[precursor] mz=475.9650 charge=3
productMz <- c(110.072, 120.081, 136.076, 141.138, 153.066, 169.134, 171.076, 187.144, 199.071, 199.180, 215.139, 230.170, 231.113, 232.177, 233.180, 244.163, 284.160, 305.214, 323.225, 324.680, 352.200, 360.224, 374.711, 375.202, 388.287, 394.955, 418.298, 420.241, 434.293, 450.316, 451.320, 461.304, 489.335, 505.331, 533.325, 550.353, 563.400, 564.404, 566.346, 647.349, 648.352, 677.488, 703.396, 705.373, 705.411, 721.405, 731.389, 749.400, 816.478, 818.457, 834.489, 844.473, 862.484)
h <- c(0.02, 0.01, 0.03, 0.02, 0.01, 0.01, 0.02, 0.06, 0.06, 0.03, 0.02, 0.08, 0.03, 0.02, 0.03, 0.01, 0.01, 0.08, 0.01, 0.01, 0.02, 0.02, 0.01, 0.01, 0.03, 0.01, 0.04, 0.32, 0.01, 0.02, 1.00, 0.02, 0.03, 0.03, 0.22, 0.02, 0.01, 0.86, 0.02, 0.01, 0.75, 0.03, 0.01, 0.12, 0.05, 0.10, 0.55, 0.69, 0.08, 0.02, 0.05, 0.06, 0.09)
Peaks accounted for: {"y1": 451.320, "y2": 564.404, "y3": 677.488, "b1": 420.241, "b2": 533.325, "b3": 648.352, "b4": 749.400, "b5": 862.484, "y1-NH3": 434.293, "b4-H2O": 731.389, "b5-H2O": 844.473, "a2": 505.331, "a4": 721.405, "a5": 834.489, "int. TI-CO": 187.144, "int. TI": 215.139, "intact tag": 305.214}
Proposed peptides:
  (tmtpro)-DIDTILK(tmtpro) [0.99]
Intensity explained: 84% | Bond coverage: 6 of 6 | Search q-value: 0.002 | Protein: Laminin subunit gamma-1 (LAMC1, A0A9F2N4C2) | Organism: Python bivittatus | Residues whose order the peaks leave open: none

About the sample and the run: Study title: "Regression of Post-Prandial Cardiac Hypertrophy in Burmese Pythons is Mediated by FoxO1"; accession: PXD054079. This one is from Python bivittatus. Recorded for this sample: material: heart ventricle tissue; mixed: pooled feeding timepoints (TMT multiplex). Digest: trypsin. Measured on Q Exactive HF-X. Peaks come from MaxQuant's processed lists, in which most multiply charged fragments are given as 1+.